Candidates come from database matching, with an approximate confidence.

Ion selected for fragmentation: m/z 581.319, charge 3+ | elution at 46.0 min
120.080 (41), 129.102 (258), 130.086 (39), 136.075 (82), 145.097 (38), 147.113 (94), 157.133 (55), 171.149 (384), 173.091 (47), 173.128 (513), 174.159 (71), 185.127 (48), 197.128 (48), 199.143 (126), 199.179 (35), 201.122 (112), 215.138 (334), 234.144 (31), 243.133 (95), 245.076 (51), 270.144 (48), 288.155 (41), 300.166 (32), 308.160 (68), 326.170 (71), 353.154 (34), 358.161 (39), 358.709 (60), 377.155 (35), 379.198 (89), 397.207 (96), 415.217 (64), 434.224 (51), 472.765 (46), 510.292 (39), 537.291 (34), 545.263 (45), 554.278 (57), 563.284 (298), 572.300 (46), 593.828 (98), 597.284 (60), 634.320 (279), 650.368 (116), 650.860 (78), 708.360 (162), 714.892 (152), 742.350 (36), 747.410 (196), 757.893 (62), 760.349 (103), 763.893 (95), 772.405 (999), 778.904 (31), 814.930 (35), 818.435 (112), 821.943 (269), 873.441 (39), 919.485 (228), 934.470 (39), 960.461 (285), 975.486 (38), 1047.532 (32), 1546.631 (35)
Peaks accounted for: 147.113 [y1+], 358.709 [y5++], 472.765 [y7++], 537.291 [y8++], 593.828 [y9++], 650.368 [y10++], 714.892 [y11++], 772.405 [y12++], 821.943 [y13++], 199.143 [b2+], 129.102 [y1-H2O+], 130.086 [y1-NH3+], 763.893 [y12-NH3++], 171.149 [a2+], 358.161 [int(DEI)]
Candidate sequences:
* VVDEILELDEQRRK (confidence 99%)
Monoisotopic mass: 1740.9370 Da; Matched intensity: 38%; Neutral mass: 1740.935 Da

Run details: Protease used: trypsin. Peptide fragmentation: HCD.